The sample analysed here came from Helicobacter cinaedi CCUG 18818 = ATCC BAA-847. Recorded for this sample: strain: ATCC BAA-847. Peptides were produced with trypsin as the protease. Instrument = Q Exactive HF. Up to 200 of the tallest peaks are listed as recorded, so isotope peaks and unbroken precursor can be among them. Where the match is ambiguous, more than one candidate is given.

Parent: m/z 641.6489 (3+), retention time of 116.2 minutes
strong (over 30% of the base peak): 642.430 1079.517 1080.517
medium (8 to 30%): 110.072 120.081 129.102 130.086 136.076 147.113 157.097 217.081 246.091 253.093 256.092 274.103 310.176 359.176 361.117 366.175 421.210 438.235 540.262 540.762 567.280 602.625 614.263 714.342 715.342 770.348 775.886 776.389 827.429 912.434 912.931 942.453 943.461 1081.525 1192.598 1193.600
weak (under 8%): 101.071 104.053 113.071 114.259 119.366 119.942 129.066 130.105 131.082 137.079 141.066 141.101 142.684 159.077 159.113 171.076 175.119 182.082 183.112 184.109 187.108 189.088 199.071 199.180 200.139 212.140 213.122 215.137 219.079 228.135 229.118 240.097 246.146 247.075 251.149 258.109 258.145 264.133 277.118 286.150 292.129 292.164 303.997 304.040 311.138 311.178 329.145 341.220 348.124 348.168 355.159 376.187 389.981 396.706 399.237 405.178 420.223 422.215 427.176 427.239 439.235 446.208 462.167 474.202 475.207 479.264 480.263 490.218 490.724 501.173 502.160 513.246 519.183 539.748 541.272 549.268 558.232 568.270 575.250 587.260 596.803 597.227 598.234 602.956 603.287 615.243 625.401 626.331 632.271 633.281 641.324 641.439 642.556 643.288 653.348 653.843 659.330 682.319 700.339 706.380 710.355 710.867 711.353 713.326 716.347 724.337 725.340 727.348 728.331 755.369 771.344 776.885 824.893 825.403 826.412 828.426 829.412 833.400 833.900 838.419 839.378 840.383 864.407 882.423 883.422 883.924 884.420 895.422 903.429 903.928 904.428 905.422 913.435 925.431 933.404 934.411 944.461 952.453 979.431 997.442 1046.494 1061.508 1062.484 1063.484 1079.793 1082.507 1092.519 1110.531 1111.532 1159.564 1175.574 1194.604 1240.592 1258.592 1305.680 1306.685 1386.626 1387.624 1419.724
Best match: VGTDMNLIHDIFEQYK (almost certain)
PTMs: none; Monoisotopic mass: 1921.9244 Da; Mass error: +0.2 ppm; Residues the ladder does not order: none
Ions assigned:
- y1, 147.113
- y2, 310.176
- y3, 438.235
- y4, 567.280
- y5, 714.342
- y6, 827.429
- y7, 942.453
- y8, 1079.517
- y8++, 540.262
- y9, 1192.598
- y9++, 596.803
- y10, 1305.680
- y10++, 653.348
- y11, 1419.724
- y12++, 775.886
- y13++, 833.400
- y15++, 912.434
- b2, 157.097
- b3, 258.145
- y1-NH3, 130.086
- y2-H2O, 292.164
- y3-H2O, 420.223
- y3-NH3, 421.210
- y4-H2O, 549.268
- y7-NH3, 925.431
- y8-H2O, 1061.508
- y8-NH3, 1062.484
- y9-NH3, 1175.574
- y13-NH3++, 824.893
- y15-H2O++, 903.429
- y15-NH3++, 903.928
- b4-H2O, 355.159
- b7-H2O, 713.326
- b8-H2O, 826.412
- b10-H2O++, 539.748
- a2, 129.102
- internal-GT-CO, 131.082
- internal-GT-H2O, 141.066
- internal-GT, 159.077
- internal-TD-CO, 189.088
- internal-TD-H2O, 199.071
- internal-NL-CO, 200.139
- internal-TD, 217.081
- internal-DM-CO, 219.079
- internal-NL, 228.135
- internal-DI, 229.118
- internal-EQ-H2O, 240.097
- internal-MN, 246.091
- internal-DM, 247.075
- internal-IH, 251.149
- internal-HD, 253.093
- internal-GTD-H2O, 256.092
- internal-EQ, 258.109
- internal-QY-CO, 264.133
- internal-GTD, 274.103
- internal-FE, 277.118
- internal-QY, 292.129
- internal-NLI, 341.220
- internal-TDM, 348.124
- internal-MNL, 359.176
- internal-DMN, 361.117
- internal-IHD, 366.175
- internal-DIF, 376.187
- internal-FEQ, 405.178
- internal-TDMN, 462.167
- internal-DMNL, 474.202
- internal-LIHD, 479.264
- internal-HDIF, 513.246
- Q immonium, 101.071
- M immonium, 104.053
- H immonium, 110.072
- F immonium, 120.081
- Y immonium, 136.076
- a2 iso1, 130.105
- Y immonium iso1, 137.079
- y2 iso1, 311.178
- y3-NH3 iso1, 422.215
- y3 iso1, 439.235
- internal-DMNL iso1, 475.207
- internal-LIHD iso1, 480.263
- y8++ iso1, 540.762
- y5 iso1, 715.342
- y5 iso2, 716.347
- y12++ iso1, 776.389
- y12++ iso2, 776.885
- y6 iso1, 828.426
- y13++ iso1, 833.900
- y15-NH3++ iso1, 904.428
- y15++ iso1, 912.931
- y15++ iso2, 913.435
- y7 iso1, 943.461
- y7 iso2, 944.461
- y8-NH3 iso1, 1063.484
- y8 iso1, 1080.517
- y8 iso2, 1081.525
- y9 iso1, 1193.600
- y9 iso2, 1194.604
- y10 iso1, 1306.685